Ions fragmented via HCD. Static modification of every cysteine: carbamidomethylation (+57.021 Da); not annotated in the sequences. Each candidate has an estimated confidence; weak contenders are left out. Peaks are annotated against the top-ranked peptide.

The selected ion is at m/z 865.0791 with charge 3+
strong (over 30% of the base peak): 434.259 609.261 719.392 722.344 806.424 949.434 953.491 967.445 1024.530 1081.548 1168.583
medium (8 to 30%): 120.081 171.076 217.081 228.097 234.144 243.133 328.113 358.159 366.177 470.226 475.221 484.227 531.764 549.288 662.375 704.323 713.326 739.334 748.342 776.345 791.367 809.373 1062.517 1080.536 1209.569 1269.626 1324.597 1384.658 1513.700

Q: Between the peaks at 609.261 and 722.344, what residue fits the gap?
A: A difference of 113.083 is observed; it matches leucine or isoleucine (L/I), residue mass 113.084.

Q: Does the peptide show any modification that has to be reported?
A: The answer is no.

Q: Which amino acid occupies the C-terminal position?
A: That is lysine (K).

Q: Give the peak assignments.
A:
immonium F 120.08
int. DT 217.08
y2 234.14
int. EI 243.13
int. IED 358.16
b3 366.18
y4 434.26
b9-H2O²⁺ 475.22
b9²⁺ 484.23
b10-H2O²⁺ 531.76
y5 549.29
b5 609.26
y6 662.38
b13²⁺ 713.33
y7 719.39
b6 722.34
b15-H2O²⁺ 776.35
b7-H2O 791.37
y8 806.42
b7 809.37
b9-H2O 949.43
y9 953.49
b9 967.45
y10 1024.53
b10-H2O 1062.52
b10 1080.54
y11 1081.55
y12 1168.58
b11 1209.57
y13 1269.63
b12 1324.60
y14 1384.66
y15 1513.70

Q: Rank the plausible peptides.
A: LDHNEISGTIEDTSGAFSGLDSLSK - 0.99

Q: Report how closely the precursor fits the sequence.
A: The expected m/z is 865.0803, making the error -1.4 ppm.

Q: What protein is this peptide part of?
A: Leucine-rich repeats and immunoglobulin-like domains protein 1 (LRIG1, Q96JA1), residues 362 to 386.